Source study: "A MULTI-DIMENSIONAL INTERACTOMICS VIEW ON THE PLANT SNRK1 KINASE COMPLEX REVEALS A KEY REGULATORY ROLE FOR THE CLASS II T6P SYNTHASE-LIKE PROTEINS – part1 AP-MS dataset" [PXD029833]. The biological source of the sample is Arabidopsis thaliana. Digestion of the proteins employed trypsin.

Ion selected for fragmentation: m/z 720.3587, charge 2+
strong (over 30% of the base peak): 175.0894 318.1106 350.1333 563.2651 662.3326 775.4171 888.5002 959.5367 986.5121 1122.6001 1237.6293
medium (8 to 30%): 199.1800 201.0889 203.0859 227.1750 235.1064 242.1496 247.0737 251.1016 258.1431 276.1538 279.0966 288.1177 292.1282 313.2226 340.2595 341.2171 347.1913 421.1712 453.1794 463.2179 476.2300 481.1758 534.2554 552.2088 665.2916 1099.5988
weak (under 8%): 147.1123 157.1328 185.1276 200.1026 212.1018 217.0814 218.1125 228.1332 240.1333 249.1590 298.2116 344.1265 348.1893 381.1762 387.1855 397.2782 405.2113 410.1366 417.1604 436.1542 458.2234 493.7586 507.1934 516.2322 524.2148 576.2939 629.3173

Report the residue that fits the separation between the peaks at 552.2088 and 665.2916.
The gap equals 113.0828 and corresponds to leucine or isoleucine (L/I), which has a residue mass of 113.0841.

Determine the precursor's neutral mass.
(m/z − 1.00728) × 2 = 1438.703 Da.

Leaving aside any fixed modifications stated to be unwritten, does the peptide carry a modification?
No.

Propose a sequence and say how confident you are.
AMDYALIVSEAEK
Confidence: confident, 99%

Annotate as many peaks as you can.
m/z 147.1123: y1
m/z 157.1328: internal-AL-28
m/z 175.0894: a2
m/z 185.1276: internal-AL
m/z 199.1800: internal-LI-28
m/z 203.0859: b2
m/z 217.0814: internal-SE
m/z 227.1750: internal-LI
m/z 235.1064: internal-YA
m/z 247.0737: internal-MD
m/z 251.1016: internal-DY-28
m/z 258.1431: y2-18
m/z 276.1538: y2
m/z 279.0966: internal-DY
m/z 288.1177: internal-SEA
m/z 298.2116: internal-ALI
m/z 318.1106: b3
m/z 347.1913: y3
m/z 348.1893: internal-YAL
m/z 350.1333: internal-DYA
m/z 387.1855: internal-VSEA
m/z 397.2782: internal-ALIV
m/z 410.1366: internal-MDY
m/z 417.1604: internal-SEAE
m/z 453.1794: a4
m/z 458.2234: y4-18
m/z 463.2179: internal-DYAL
m/z 476.2300: y4
m/z 481.1758: b4
m/z 524.2148: a5
m/z 552.2088: b5
m/z 563.2651: y5
m/z 662.3326: y6
m/z 665.2916: b6
m/z 775.4171: y7
m/z 888.5002: y8
m/z 959.5367: y9
m/z 1122.6001: y10
m/z 1237.6293: y11

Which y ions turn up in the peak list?
y1, y2, y3, y4, y5, y6, y7, y8, y9, y10 and y11.